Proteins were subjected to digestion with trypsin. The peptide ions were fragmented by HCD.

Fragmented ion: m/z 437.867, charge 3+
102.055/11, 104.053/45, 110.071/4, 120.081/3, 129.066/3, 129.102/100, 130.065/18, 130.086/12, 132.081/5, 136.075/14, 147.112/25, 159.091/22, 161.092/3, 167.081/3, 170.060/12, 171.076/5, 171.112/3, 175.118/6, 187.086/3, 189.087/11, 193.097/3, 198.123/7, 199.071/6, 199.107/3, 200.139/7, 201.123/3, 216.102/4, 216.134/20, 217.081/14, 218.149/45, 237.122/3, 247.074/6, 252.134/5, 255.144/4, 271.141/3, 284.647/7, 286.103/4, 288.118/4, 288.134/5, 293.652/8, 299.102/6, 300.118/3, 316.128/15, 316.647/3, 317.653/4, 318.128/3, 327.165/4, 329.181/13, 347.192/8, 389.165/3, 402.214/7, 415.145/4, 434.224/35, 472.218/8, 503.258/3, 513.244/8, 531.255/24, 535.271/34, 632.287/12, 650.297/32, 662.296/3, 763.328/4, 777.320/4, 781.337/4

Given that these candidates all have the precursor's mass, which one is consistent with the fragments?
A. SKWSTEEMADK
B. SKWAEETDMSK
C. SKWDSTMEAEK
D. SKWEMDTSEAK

Option D. Matched ions (b and y): 3 for A, 3 for B, 4 for C and 13 for D.

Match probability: 99%
Ions assigned: y1-H2O at 129.102; M immonium at 104.053; y2 at 218.149; y4 at 434.224; y5 at 535.271; y6 at 650.297; y1 at 147.112; b4 at 531.255; W immonium at 159.091; b2 at 216.134; int WE at 316.128; int DT at 217.081; y3-H2O at 329.181; y1-NH3 at 130.086; y6-H2O at 632.287; int TS at 189.087; E immonium at 102.055; y3 at 347.192; b4-H2O at 513.244; b3 at 402.214; b2-H2O at 198.123; y2-H2O at 200.139; int DT-H2O at 199.071; int MD at 247.074; int WE-CO at 288.134; int TS-H2O at 171.076; b6 at 777.320; int SEA at 288.118; y7-H2O at 763.328; y7 at 781.337; int TSE-H2O at 300.118; int TSE at 318.128; b3-NH3^2+ at 193.097; y6-H2O^2+ at 316.647; a4 at 503.258; y2-NH3 at 201.123; b6^2+ at 389.165; b5 at 662.296; b2-NH3 at 199.107; int TS-CO at 161.092